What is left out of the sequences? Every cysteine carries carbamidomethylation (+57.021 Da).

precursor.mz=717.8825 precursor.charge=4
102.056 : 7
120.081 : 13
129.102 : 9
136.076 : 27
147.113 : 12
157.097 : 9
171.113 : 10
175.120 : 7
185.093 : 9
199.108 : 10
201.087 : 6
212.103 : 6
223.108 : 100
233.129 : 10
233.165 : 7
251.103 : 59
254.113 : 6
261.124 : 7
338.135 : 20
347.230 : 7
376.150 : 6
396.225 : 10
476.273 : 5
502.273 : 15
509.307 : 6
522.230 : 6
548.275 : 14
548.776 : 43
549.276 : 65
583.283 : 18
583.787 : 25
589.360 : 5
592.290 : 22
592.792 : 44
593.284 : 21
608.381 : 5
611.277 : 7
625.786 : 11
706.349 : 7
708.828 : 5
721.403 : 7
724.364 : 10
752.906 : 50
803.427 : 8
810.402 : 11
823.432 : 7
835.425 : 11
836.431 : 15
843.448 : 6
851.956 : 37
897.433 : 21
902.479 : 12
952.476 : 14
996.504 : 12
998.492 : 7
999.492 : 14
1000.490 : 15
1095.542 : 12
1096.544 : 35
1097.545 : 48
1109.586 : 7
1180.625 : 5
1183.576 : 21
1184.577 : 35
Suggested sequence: EAAGPGGALVELTPTPGGLALVSPYHTHR
Estimated probability: 0.99
Could also be: -
Mods: none | Elemental formula: C128H202N36O39 | Mass error: +2.8 ppm | Share of listed intensity explained: 30% | Cleavages seen: 15 of 28 | Observed mass: 2867.501 Da | Order taken from the database: E1-A2, A3-A8, P16-L19, P24-H28
Identified fragments:
mz,ion
102.056,a1
136.076,imm. Y
175.120,y1
201.087,b2
212.103,internal GPG
254.113,b3-H2O
396.225,internal PGGAL
502.273,y14+++
509.307,internal PGGLAL
522.230,b7-H2O
583.283,a8
611.277,b8
706.349,b9-H2O
724.364,b9
752.906,y14++
803.427,y15++
810.402,y6
823.432,b10
843.448,y16-NH3++
851.956,y16++
897.433,y7
902.479,y17++
952.476,b11
996.504,y8
1109.586,y9
1180.625,y10
Probably mixed in: SYSPYDMLESIK/2 at m/z 716.83, with y1 147.113, b2 251.103, b3 338.135, y3 347.230, y4 476.273, y5 589.360, y7 835.425, y8 998.492, y9 1095.542

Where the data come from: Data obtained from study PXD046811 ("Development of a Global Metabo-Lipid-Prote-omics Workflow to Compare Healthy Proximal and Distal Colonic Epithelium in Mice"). Source organism: Mus musculus. Recorded for this sample: genotype: wild type; health: healthy. Protease for the digest: trypsin. Fragment spectra were generated by HCD and measured on Q Exactive HF-X.